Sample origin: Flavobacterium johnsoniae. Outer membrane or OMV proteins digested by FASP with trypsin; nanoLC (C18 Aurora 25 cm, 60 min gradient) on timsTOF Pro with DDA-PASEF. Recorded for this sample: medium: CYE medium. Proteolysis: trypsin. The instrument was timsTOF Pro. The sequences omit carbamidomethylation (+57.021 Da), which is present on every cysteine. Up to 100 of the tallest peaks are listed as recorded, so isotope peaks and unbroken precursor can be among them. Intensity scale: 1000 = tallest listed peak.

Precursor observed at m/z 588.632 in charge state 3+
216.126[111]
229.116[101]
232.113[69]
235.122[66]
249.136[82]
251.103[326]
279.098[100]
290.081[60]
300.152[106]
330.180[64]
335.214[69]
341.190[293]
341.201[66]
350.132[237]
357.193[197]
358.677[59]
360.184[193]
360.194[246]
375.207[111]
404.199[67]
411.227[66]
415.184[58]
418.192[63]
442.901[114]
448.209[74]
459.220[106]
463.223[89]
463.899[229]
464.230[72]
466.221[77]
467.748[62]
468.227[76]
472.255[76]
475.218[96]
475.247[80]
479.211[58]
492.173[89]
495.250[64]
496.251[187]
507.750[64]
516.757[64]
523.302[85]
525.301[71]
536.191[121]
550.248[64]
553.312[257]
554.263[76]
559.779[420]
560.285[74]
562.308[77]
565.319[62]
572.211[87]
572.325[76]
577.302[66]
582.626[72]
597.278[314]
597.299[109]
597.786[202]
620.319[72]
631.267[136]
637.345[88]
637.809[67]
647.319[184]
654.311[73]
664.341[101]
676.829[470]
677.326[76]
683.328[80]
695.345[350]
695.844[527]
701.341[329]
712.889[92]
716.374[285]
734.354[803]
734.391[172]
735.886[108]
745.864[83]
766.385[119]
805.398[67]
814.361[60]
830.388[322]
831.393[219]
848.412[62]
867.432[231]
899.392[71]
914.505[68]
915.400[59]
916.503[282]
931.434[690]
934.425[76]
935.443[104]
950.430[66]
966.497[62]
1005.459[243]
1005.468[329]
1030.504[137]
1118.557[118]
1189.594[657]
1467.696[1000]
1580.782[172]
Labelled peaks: [(341.19, "y3"), (357.19, "b3-H2O"), (360.19, "int. PVY"), (375.21, "b3"), (463.90, "y12 3+"), (464.23, "y12 3+ isotope"), (466.22, "y8 2+"), (472.26, "b4"), (523.30, "y5-CH4SO"), (553.31, "b5-H2O"), (582.63, "prec-H2O 3+"), (597.28, "y10 2+"), (637.35, "y6-CH4SO"), (637.81, "y11-H2O 2+"), (695.35, "y12 2+"), (695.84, "y12 2+ isotope"), (701.34, "y6"), (716.37, "b6-H2O"), (734.39, "b6"), (735.89, "y13-H2O 2+"), (766.39, "y7-CH4SO"), (830.39, "y7"), (831.39, "y7 isotope"), (867.43, "y8-CH4SO"), (916.50, "b8-H2O"), (931.43, "y8"), (1030.50, "y9")]
First choice: QFVPVYVTENM(ox)VGHK, probability 99%
Share of listed intensity explained: 37%
Bond coverage: 8 of 14
Protein: Small ribosomal subunit protein uS19 (rpsS, A5FMZ6)
Residues: 56-70
Precursor neutral mass: 1762.874 Da
Residues the ladder does not order: Q1-V3, N10-V12, G13-K15
Looks chimeric with: ADIDYALAEAHTTYGR, 3+, precursor 589.62. Ions: b4 415.18, y4 496.25, y5 597.30, y7 805.40, y10 1118.56, y11 1189.59, y13 1467.70, y14 1580.78